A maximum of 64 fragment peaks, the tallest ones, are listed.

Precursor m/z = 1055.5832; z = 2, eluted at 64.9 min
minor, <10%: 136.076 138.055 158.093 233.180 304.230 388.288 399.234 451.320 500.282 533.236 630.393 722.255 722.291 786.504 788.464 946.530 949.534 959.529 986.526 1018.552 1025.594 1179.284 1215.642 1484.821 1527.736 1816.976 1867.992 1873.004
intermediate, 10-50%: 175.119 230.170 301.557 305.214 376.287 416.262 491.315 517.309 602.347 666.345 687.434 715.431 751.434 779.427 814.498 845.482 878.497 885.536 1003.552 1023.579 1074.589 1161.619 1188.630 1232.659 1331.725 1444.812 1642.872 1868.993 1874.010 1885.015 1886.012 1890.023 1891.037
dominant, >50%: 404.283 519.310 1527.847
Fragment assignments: y1-NH3 at 158.093, y1 at 175.119, cleaved tag at 305.214, a1 at 376.287, y4-NH3 at 399.234, b1 at 404.283, y4 at 416.262, a2 at 491.315, y5-NH3 at 500.282, y5 at 517.309, b2 at 519.310, b3-CH4SO at 602.347, y6 at 630.393, b3 at 666.345, b4-CH4SO at 715.431, a4 at 751.434, b4 at 779.427, y8 at 788.464, b5-CH4SO at 814.498, y9 at 845.482, b5 at 878.497, b6-CH4SO at 885.536, y10 at 946.530, b6 at 949.534, y11-NH3 at 986.526, y11 at 1003.552, b7-H2O at 1018.552, precursor-CH4SO^2 at 1023.579, y12 at 1074.589, y13 at 1161.619, y14-NH3 at 1215.642, y14 at 1232.659, y15 at 1331.725, y16 at 1444.812, y17-CH4SO at 1527.847, y18-CH4SO at 1642.872
Potential peptides:
* [TMTpro]-VDM[Oxidation]LVASAGTGGTITGIAR (confidence 99%)
Molecular formula: C83[13C]7H157N23[15N]2O30S
Monoisotopic mass: 2109.1424 Da
Mass error: +4.5 ppm
Share of listed intensity explained: 74%
Bond coverage: 15 of 18
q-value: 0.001
Observed mass: 2109.152 Da

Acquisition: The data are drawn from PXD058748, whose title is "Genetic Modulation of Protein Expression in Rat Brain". Source species: Rattus norvegicus. Recorded for this sample: material: whole brain. Protein cleavage by trypsin. Fragmentation by HCD; spectra measured on Orbitrap Fusion.